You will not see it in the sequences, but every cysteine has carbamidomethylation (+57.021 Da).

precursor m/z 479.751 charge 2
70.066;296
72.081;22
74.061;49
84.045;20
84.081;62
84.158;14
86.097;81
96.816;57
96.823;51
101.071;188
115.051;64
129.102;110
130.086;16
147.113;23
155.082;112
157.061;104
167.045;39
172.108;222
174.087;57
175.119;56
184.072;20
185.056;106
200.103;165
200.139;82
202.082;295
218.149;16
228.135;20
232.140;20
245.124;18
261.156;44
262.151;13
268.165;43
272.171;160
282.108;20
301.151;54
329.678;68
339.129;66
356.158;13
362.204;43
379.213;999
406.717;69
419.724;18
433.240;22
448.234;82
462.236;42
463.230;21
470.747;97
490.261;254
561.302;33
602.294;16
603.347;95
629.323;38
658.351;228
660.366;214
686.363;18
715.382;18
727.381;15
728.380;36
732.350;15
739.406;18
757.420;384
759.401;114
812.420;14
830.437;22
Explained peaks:
147.11 y1 +K
261.16 y3 +GG
362.20 y4 +T
433.24 y5 +A
490.26 y6 +G
603.35 y7 +L
660.37 y8 +G
757.42 y9 +P
379.21 y9²⁺
202.08 b2 +SN
356.16 b4 +PG
129.10 y1-H2O
130.09 y1-NH3
739.41 y9-H2O
184.07 b2-H2O
185.06 b2-NH3
282.11 b3-NH3
339.13 b4-NH3
174.09 a2
470.75 parent-H2O²⁺
115.05 internal GG
155.08 internal PG
228.14 internal GLG
268.17 internal PGL
70.07 Imm-P
74.06 Imm-T
84.08 Imm-K-NH3
86.10 Imm-L/I
Best match: SNPGLGATGGK
Reliability: 99%
Molecular formula: C39H67N13O15; Calculated monoisotopic mass: 957.4880 Da; Intensity explained: 63%; Backbone bonds with an ion: 8 of 10; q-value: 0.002; Precursor neutral mass: 957.487 Da; Residues the ladder does not order: S1-N2

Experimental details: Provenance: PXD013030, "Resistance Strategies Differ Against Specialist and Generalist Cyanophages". Recorded for this sample: organism: Synechococcus; treatment: uninfected. Protease for the digest: trypsin. Measured on Q Exactive (HCD).